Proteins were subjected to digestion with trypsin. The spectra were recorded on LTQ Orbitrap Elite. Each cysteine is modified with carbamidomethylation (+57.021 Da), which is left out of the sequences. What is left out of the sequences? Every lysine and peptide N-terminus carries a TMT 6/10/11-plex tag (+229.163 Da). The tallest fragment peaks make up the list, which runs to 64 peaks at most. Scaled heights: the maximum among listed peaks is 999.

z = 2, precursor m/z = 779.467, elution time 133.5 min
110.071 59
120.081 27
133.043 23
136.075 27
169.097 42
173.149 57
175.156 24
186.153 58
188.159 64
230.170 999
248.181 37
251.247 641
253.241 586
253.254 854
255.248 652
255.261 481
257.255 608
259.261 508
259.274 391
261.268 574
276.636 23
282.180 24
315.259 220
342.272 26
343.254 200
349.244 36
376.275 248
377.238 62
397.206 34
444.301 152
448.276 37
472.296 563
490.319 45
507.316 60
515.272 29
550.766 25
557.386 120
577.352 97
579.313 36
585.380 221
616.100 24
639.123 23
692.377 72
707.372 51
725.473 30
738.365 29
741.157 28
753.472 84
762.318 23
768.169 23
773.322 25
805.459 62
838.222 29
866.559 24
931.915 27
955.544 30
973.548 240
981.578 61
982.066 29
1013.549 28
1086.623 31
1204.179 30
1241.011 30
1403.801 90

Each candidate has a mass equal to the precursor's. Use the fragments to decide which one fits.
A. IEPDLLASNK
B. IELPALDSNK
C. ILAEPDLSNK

The answer is B. Series b and y, matched ions: 7 for A, 13 for B and 7 for C.

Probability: 0.99
Fragment assignments:
ion	m/z
cleaved tag	230.170
b2	472.296
y1	376.275
y7	973.548
b3	585.380
a1	315.259
b1	343.254
a2	444.301
a3	557.386
y3	577.352
b5	753.472
y4	692.377
y5	805.459
b7	981.578
y2	490.319
internal-PALD	397.206
y8	1086.623
a5	725.473
y7-H2O	955.544
internal-LPA	282.180
b6	866.559